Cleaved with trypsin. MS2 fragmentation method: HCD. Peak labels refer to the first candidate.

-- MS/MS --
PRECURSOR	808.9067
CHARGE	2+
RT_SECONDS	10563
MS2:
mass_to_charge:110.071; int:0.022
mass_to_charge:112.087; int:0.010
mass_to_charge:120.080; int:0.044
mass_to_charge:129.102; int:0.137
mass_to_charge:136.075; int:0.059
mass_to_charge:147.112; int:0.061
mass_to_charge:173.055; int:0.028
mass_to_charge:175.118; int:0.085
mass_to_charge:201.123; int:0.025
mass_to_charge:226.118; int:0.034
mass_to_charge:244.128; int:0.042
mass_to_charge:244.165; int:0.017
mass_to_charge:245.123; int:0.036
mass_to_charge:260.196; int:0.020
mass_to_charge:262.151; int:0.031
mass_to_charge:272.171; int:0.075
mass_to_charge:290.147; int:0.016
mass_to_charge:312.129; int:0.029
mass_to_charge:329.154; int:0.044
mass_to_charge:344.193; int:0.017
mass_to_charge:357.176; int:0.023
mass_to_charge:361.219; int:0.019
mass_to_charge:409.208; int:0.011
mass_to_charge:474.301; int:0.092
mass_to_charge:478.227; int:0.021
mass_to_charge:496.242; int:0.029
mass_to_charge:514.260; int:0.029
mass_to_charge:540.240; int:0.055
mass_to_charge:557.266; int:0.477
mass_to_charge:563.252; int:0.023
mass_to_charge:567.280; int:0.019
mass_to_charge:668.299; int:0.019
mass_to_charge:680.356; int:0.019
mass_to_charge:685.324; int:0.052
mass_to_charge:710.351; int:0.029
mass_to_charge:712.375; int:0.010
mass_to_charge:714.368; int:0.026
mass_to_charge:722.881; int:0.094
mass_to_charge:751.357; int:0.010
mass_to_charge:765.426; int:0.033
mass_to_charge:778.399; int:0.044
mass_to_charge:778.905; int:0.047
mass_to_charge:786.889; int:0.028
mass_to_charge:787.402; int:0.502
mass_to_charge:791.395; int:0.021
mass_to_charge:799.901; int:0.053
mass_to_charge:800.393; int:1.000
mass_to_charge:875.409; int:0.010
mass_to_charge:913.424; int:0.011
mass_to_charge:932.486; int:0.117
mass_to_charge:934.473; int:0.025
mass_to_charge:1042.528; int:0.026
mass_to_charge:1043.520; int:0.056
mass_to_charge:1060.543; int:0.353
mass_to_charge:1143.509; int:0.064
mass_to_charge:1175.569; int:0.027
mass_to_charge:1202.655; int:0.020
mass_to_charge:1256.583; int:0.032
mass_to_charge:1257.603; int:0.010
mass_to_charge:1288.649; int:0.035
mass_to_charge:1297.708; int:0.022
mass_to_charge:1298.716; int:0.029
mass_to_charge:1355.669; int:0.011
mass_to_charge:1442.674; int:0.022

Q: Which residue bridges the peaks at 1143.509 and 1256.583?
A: A residue mass of 113.084, that of leucine or isoleucine (L/I), matches the observed gap of 113.074.

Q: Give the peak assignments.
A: R-NH3 immonium at 112.087, b1 at 173.055, y1 at 175.118, int QP at 226.118, y2-NH3 at 245.123, y2 at 262.151, b2-NH3 at 312.129, b2 at 329.154, y3-NH3 at 344.193, int LDQ at 357.176, y3 at 361.219, y4 at 474.301, b4-NH3 at 540.240, b4 at 557.266, b9-H2O++ at 563.252, b5-NH3 at 668.299, b5 at 685.324, y12-NH3++ at 714.368, y12++ at 722.881, parent-H2O++ at 799.901, parent-NH3++ at 800.393, b7 at 913.424, y8 at 932.486, y9-H2O at 1042.528, y9-NH3 at 1043.520, y9 at 1060.543, b9 at 1143.509, y10 at 1175.569, b10 at 1256.583, y11 at 1288.649, b11 at 1355.669

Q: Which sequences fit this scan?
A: (carb)-ERLDQPMTEIVSR
Match probability: 99%

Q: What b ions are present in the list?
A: b1, b2, b4, b5, b7, b9, b10 and b11.

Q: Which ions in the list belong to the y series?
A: y1, y2, y3, y4, y8, y9, y10, y11 and y12.